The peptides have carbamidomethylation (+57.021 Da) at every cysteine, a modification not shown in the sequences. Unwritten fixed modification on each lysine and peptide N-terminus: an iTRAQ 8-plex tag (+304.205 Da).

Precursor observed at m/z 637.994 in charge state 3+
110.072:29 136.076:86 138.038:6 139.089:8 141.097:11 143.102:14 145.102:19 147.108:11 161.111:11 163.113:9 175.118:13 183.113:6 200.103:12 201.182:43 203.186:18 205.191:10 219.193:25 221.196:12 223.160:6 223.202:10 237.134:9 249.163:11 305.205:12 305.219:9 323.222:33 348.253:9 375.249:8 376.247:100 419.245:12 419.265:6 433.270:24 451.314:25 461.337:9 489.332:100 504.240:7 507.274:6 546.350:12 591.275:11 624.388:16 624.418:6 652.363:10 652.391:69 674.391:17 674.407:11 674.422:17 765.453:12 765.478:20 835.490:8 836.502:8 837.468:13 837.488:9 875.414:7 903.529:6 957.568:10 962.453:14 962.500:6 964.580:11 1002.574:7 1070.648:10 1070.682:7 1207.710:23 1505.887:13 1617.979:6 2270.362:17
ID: AGLQYLSGNISGSNAR (0.99)
Theoretical neutral mass: 1911.0117 Da
Cleavages seen: 10 of 15
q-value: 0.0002
Measured neutral mass: 1910.960 Da
Residues the ladder does not order: G8-I10, G12-A15
Assigned peaks:
110.072 29 ?
136.076 86 imm Y
138.038 6 ?
139.089 8 ?
141.097 11 ?
143.102 14 ?
145.102 19 ?
147.108 11 ?
161.111 11 ?
163.113 9 ?
175.118 13 y1
183.113 6 ?
200.103 12 ?
201.182 43 ?
203.186 18 ?
205.191 10 ?
219.193 25 ?
221.196 12 ?
223.160 6 ?
223.202 10 ?
237.134 9 ?
249.163 11 ?
305.205 12 cleaved tag
305.219 9 ?
323.222 33 ?
348.253 9 a1
375.249 8 ?
376.247 100 b1
419.245 12 ?
419.265 6 ?
433.270 24 b2
451.314 25 ?
461.337 9 ?
489.332 100 ?
504.240 7 y5
507.274 6 ?
546.350 12 b3
591.275 11 y6
624.388 16 ?
624.418 6 ?
652.363 10 ?
652.391 69 ?
674.391 17 ?
674.407 11 b4
674.422 17 ?
765.453 12 ?
765.478 20 ?
835.490 8 ?
836.502 8 ?
837.468 13 b5
837.488 9 ?
875.414 7 y9
903.529 6 ?
957.568 10 ?
962.453 14 y10
962.500 6 ?
964.580 11 ?
1002.574 7 ?
1070.648 10 ?
1070.682 7 ?
1207.710 23 ?
1505.887 13 ?
1617.979 6 ?
2270.362 17 ?

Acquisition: Biological source: Arachis hypogaea. Experimental condition: run type: fraction series; material: shell; extract: high-pH reversed-phase peptide fraction; itraq channels: mixed treatment conditions. The proteins were cleaved with trypsin. Data acquired on TripleTOF 5600.